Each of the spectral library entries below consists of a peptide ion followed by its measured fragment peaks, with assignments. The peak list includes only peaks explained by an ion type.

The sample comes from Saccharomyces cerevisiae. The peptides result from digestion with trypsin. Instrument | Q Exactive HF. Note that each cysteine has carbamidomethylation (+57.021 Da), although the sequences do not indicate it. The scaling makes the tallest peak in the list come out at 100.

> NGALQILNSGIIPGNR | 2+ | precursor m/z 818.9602
129.066 3 internal GA
155.082 4 internal PG
171.113 5 internal GI
172.072 28 b2+
175.119 16 y1+
184.072 7 internal NS-H2O
202.082 4 internal NS
214.155 6 internal LQ-CO
215.114 12 a3+
225.098 5 b3-H2O+
226.082 14 b3-NH3+
242.150 24 internal LQ
243.109 66 b3+
259.104 3 internal NSG
269.124 7 internal PGN
272.135 5 y2-NH3+
339.166 10 b4-NH3+
346.183 3 y3+
355.233 5 internal LQI
356.192 17 b4+
372.188 6 internal LNSG
426.209 30 y4-NH3+
443.236 100 y4+
466.240 3 b5-H2O+
467.225 13 b5-NH3+
484.250 6 b5+
539.291 3 y5-NH3+
556.319 17 y5+
580.310 4 b6-NH3+
597.337 5 b6+
669.404 4 y6+
709.394 3 y7-NH3+
726.426 14 y7+
813.457 16 y8+
910.470 7 y9-NH3+
927.500 31 y9+
1023.561 6 y10-NH3+
1040.584 40 y10+
1136.645 3 y11-NH3+
1153.667 21 y11+
1264.706 5 y12-NH3+
1281.728 11 y12+
1394.809 3 y13+
1395.819 4 y13+ M+1
Certainty: 99%

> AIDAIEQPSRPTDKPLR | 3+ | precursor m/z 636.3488
157.133 78 a2+
175.119 28 y1+
183.149 7 internal PL-CO
185.128 25 b2+
211.144 5 internal PL
229.118 7 internal ID
240.098 4 internal EQ-H2O
243.134 3 internal IE
258.108 7 internal EQ
272.160 3 a3+
282.145 2 b3-H2O+
300.155 39 b3+
341.193 4 internal PSR
343.197 4 a4+
368.229 7 y3-NH3+
371.192 11 b4+
385.255 10 y3+
429.197 3 internal DAIE
442.229 4 internal AIEQ
495.340 2 y4-H2O+
496.323 8 y4-NH3+
513.350 100 y4+
575.322 5 y10-NH3++
583.836 12 y10++
639.352 6 y11-NH3++
647.863 10 y11++
654.319 8 internal PSRPTD
703.877 5 y12-NH3++
795.930 2 y14-NH3++
804.446 13 y14++
809.454 3 y7-NH3+
826.477 16 y7+
853.449 4 y15-NH3++
853.953 6 y15-NH3++ M+1
861.960 21 y15++
1052.589 2 y9-NH3+
1149.636 14 y10-NH3+
Certainty: 99%

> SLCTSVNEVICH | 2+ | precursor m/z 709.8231
110.072 42 Imm-H
133.043 73 Imm-C(cam)
156.077 63 y1+
173.128 100 a2+
201.123 34 b2+
298.097 33 y2-H2O+
316.107 59 y2+
325.150 7 internal VNE-H2O
343.161 29 internal VNE
361.154 10 b3+
429.193 22 y3+
442.230 3 internal VNEV
456.245 8 internal NEVI
657.302 3 y5+
754.317 3 y6-NH3+
771.347 14 y6+
957.448 8 y8+
Certainty: 99%

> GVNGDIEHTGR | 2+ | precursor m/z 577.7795
86.097 40 Imm-L/I
110.072 97 Imm-H
129.102 100 a2+
157.097 18 b2+
172.072 14 internal NG
175.119 9 y1+
221.103 3 internal HT-H2O
232.140 11 y2+
239.114 4 internal HT
249.099 2 internal EH-H2O
254.113 2 b3-NH3+
267.109 5 internal EH
287.097 14 internal NGD
291.144 3 y5-H2O++
328.162 2 b4+
333.188 21 y3+
426.160 3 b5-NH3+
452.238 2 y4-H2O+
453.221 4 y4-NH3+
470.247 38 y4+
581.279 7 y5-H2O+
599.289 33 y5+
694.364 2 y6-H2O+
712.372 32 y6+
827.401 4 y7+
884.422 16 y8+
981.436 3 y9-NH3+
998.463 10 y9+
Certainty: 99%